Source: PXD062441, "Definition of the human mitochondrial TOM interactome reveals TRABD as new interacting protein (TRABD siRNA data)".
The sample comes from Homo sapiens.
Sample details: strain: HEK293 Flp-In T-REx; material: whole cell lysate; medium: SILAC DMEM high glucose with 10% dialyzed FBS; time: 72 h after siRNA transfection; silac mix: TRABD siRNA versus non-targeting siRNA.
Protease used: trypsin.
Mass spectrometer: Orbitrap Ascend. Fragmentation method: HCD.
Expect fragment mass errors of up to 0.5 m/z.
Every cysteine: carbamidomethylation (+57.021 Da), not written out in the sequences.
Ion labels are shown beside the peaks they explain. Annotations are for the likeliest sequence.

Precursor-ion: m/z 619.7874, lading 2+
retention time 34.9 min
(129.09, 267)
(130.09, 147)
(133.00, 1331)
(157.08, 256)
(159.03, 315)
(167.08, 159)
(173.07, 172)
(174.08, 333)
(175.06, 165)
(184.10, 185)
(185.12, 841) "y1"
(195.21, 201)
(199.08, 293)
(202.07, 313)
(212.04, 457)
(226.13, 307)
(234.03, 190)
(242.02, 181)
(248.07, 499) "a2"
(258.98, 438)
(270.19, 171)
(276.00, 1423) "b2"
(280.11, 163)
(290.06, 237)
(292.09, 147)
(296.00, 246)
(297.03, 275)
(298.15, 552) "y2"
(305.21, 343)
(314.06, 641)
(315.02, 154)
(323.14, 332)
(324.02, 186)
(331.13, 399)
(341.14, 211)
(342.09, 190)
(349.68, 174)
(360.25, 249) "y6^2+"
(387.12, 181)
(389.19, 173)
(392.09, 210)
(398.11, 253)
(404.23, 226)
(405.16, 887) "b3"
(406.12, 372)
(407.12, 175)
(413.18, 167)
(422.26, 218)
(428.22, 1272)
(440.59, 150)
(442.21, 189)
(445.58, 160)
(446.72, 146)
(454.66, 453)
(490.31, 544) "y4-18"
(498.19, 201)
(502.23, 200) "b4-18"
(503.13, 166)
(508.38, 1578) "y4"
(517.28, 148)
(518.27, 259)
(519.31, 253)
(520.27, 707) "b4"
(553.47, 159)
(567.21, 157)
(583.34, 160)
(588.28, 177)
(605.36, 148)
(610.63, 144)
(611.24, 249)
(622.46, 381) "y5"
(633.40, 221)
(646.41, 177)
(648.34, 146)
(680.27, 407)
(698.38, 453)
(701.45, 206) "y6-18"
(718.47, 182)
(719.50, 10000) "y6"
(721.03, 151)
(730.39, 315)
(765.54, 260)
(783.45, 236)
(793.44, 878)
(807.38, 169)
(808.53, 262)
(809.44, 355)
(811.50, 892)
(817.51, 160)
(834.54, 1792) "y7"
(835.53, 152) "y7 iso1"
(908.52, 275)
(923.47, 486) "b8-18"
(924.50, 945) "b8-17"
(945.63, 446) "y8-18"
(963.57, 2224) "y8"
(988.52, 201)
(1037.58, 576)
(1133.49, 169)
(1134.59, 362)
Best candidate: DCEDPNPLIR[+10.0083]
Confidence: 99%
Calculated monoisotopic mass: 1237.5637 Da; Explained intensity: 51%; Backbone bonds with an ion: 7 of 9; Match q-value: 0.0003; Residues whose order the peaks leave open: D1-C2, P7-L8